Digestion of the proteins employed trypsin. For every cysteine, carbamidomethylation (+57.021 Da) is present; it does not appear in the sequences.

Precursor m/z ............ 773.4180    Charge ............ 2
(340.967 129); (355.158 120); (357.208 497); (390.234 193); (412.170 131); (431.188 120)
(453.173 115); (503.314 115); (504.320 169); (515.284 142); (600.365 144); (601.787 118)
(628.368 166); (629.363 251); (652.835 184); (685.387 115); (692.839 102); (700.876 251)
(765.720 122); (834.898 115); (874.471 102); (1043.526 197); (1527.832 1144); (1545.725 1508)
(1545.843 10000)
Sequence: LKDTGLTAQDIKDK - 0.90
Calculated mass: 1544.8410 Da; Share of listed intensity explained: 72%; Precursor neutral mass: 1544.821 Da; Residues whose order the peaks leave open: L1-K2, T4-G5, T7-D10, K12-K14
Explained peaks:
ion	m/z
b3	357.208
y3	390.234
y4	503.314
b5	515.284
a6	600.365
b6	628.368
y12(2+)	652.835
b10	1043.526
prec	1545.843